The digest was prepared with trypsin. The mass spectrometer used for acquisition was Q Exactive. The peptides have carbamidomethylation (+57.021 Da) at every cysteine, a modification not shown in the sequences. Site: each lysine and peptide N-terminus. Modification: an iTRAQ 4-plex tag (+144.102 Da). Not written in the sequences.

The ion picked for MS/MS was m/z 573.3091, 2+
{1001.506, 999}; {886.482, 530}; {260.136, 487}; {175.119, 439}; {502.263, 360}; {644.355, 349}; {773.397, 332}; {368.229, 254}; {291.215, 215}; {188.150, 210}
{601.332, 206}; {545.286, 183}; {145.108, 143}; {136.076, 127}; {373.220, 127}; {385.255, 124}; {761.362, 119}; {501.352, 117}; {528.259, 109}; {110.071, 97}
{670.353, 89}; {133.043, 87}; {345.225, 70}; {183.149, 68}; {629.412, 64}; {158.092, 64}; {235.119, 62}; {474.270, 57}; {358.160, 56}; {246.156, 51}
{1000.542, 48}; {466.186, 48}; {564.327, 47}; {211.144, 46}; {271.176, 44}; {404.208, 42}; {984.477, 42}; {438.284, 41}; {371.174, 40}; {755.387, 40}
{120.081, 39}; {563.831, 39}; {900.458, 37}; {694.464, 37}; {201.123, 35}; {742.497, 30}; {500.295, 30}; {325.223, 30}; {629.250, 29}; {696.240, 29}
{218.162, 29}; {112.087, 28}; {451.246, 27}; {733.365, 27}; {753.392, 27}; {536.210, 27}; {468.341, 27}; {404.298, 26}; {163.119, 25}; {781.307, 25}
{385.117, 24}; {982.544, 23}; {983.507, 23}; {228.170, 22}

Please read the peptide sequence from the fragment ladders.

Neutral precursor mass: 1144.604 Da, from m/z 573.3091 at charge 2+.

y series from the C-terminal end, starting value H2O + H+ (19.018):
y1 175.119: +156.101 = R
y3 385.255: +210.136 = possibly L/I + P
y4 545.286: +160.031 = C(+57.02)
y5 644.355: +99.069 = V
y6 773.397: +129.042 = E
y7 886.482: +113.085 = L/I
Subtract the last y ion from the whole peptide (MH+): 259.13 = D with the terminal +144.10

b series, read from the N-terminus, starting from a proton (1.007):
b1 260.136: +259.129 = D with the terminal +144.10
b2 373.220: +113.084 = L/I
b3 502.263: +129.043 = E
b4 601.332: +99.069 = V
b5 761.362: +160.030 = C(+57.02)
What is left from the last b ion to MH+ less water: 366.24 = a stretch of undetermined residues

From these steps alone: DLEVC[210.136 Da]R. Mass does not tell L from I, so L stands for either.

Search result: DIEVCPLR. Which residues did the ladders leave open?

210.136 Da is PL, whose residues add up to 210.137.
Its calculated mass is 1144.603 Da, and the precursor gives 1144.604.

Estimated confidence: confident, 99%
Assignments: 112.087 R-NH3 immonium | 133.043 C(cam) immonium | 145.108 tag ion | 158.092 y1-NH3 | 175.119 y1 | 183.149 int(PL-CO) | 211.144 int(PL) | 260.136 b1 | 271.176 y2-NH3 | 345.225 a2 | 368.229 y3-NH3 | 371.174 int(CPL) | 373.220 b2 | 385.255 y3 | 474.270 a3 | 502.263 b3 | 528.259 y4-NH3 | 545.286 y4 | 601.332 b4 | 644.355 y5 | 733.365 a5 | 755.387 y6-H2O | 761.362 b5 | 773.397 y6 | 886.482 y7